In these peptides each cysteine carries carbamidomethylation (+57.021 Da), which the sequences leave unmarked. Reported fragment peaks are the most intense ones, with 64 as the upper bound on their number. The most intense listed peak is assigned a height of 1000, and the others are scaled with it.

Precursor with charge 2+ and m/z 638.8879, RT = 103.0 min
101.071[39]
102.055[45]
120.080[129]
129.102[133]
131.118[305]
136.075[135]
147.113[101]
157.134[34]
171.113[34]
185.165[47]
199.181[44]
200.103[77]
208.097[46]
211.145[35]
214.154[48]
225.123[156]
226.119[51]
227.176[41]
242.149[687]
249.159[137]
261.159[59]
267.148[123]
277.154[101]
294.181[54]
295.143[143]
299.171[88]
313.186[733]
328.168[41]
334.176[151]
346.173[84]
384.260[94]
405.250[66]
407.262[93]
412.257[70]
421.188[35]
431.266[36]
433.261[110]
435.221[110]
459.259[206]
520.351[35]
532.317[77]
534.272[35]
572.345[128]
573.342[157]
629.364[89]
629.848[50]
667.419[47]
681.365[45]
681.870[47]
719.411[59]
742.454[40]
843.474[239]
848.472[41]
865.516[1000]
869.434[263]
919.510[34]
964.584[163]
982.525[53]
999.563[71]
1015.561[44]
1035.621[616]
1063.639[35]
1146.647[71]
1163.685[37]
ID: IQAVPTFIIFK (confidence 98%)
Molecular formula: C64H101N13O14; Theoretical neutral mass: 1275.7591 Da; Precursor error: +1.7 ppm
Marked peaks: y7 (865.516), b3 (313.186), b2 (242.149), y9 (1035.621), PTFI internal (459.259), y8 (964.584), y10-H2O²⁺ (573.342), b2-NH3 (225.123), y1-H2O (129.102), imm(F) (120.080), PTFII internal (572.345), y7²⁺ (433.261), y2-NH3 (277.154), y1 (147.113), a4 (384.260), y3 (407.262), QAV internal (299.171), PTF internal (346.173), QA internal (200.103), y10-NH3 (1146.647), b4 (412.257), PTFIIF internal (719.411), FI internal (261.159), y2 (294.181), a2 (214.154), y5 (667.419), II-CO internal (199.181), II internal (227.176), imm(Q) (101.071), y10 (1163.685), y4 (520.351), AV internal (171.113)
Probably co-isolated: YLGVPLVLCNK [z=2] - b3 (334.176), y3 (421.188), y4 (534.272), y7 (843.474), y9 (999.563), b9 (1015.561)

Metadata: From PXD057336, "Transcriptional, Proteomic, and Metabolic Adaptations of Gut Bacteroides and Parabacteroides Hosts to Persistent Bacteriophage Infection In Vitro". Protein digestion was performed with trypsin. Note that the data were acquired on Orbitrap Exploris 480 with HCD fragmentation.